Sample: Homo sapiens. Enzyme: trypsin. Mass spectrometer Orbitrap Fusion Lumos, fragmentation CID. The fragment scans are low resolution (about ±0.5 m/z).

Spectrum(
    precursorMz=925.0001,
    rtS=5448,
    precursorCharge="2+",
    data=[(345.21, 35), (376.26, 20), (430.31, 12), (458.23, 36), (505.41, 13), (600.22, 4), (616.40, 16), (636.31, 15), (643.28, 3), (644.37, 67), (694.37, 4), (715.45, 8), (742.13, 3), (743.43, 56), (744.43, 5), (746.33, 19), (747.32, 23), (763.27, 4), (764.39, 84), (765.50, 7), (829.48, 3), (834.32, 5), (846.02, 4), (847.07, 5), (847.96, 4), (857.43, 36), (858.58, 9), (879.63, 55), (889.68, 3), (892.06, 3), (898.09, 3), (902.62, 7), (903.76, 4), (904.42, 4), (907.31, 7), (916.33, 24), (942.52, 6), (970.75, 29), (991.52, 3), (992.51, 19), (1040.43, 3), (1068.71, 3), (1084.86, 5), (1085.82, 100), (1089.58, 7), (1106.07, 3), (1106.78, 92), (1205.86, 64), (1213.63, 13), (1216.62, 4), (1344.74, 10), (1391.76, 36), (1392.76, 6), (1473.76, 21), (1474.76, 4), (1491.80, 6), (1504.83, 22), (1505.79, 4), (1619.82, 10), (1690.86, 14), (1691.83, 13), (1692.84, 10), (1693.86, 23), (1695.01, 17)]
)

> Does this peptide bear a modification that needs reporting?
Yes. On the peptide: a TMT 6/10/11-plex tag on the N-terminus and a TMT 6/10/11-plex tag on K11.

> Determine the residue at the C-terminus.
K, lysine.

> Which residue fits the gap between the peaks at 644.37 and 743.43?
The peaks are 99.06 apart, matching valine (V) with residue mass 99.07.

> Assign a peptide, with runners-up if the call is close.
[+229.1629]-DLWVNIDQMEK[+229.1629] - confident

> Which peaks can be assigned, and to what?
{"b7": 1085.82, "y7": 1106.78, "y4": 764.39, "b3": 644.37, "y8": 1205.86, "b4": 743.43, "y5": 879.63, "b5": 857.43, "y9": 1391.76, "b2": 458.23, "b1": 345.21, "b6": 970.75, "parent-H2O^2": 916.33, "y4-NH3": 747.32, "y10": 1504.83, "b10": 1473.76, "y1": 376.26, "y4-H2O": 746.33, "y6": 992.51, "a3": 616.40, "y3": 636.31, "y2": 505.41, "b8": 1213.63, "a2": 430.31, "b9": 1344.74, "b5 13C": 858.58, "a4": 715.45, "y4 13C": 765.50, "y7-NH3": 1089.58, "y9 13C": 1392.76, "a6": 942.52, "b4 13C": 744.43, "y10 13C": 1505.79, "b10 13C": 1474.76, "a5": 829.48, "b7-NH3": 1068.71}